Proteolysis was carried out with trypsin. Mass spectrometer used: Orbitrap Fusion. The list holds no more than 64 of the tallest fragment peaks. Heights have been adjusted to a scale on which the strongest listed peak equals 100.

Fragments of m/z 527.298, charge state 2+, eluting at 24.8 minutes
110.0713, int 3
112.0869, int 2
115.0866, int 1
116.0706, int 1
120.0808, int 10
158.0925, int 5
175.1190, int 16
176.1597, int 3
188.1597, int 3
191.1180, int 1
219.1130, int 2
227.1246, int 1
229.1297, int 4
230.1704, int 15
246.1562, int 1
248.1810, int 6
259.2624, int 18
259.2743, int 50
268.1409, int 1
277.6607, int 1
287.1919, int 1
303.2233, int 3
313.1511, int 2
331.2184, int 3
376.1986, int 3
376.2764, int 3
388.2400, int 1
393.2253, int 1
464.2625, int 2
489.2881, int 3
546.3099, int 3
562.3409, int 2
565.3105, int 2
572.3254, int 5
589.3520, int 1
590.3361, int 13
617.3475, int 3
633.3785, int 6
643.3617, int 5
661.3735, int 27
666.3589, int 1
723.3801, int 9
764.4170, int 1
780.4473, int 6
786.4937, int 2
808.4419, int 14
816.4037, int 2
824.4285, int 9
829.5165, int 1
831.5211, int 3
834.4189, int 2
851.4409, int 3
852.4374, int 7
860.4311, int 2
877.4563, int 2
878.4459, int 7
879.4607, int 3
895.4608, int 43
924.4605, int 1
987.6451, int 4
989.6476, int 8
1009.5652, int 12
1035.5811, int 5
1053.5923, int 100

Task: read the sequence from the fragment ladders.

The 2+ precursor ion, m/z 527.298, has neutral mass 1052.581 Da.

y fragments, read from the C-terminus, starting with one water and one proton (19.018):
y1 175.1190: +156.1012 = R
y2 246.1562: +71.0372 = A
y3 393.2253: +147.0691 = F
y4 464.2625: +71.0372 = A
y5 565.3105: +101.0480 = T
y6 666.3589: +101.0484 = T
y7 723.3801: +57.0212 = G
Delta (MH+ - last y): 330.21 = T with the terminal +229.16

b ladder (N-terminus first), start = proton (1.007):
b1 331.2184: +330.2111 = T with the terminal +229.16
b2 388.2400: +57.0216 = G
b3 489.2881: +101.0481 = T
b4 590.3361: +101.0480 = T
b5 661.3735: +71.0374 = A
b6 808.4419: +147.0684 = F
Subtracting water and the last b ion from MH+: 227.14 = a gap, perhaps A + R, or L/I + N, or Q + V

The matched peptide reads [+229.1629]-TGTTAFAR and has a calculated mass of 1052.582 Da.

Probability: 0.99
Peak labels:
175.1190	y1
246.1562	y2
393.2253	y3
464.2625	y4
565.3105	y5
666.3589	y6
723.3801	y7
331.2184	b1
388.2400	b2
489.2881	b3
590.3361	b4
661.3735	b5
808.4419	b6
158.0925	y1-NH3
229.1297	y2-NH3
376.1986	y3-NH3
572.3254	b4-H2O
643.3617	b5-H2O
303.2233	a1
562.3409	a4
633.3785	a5
780.4473	a6
1053.5923	precursor
112.0869	imm R-NH3
120.0808	imm F
230.1704	tag ion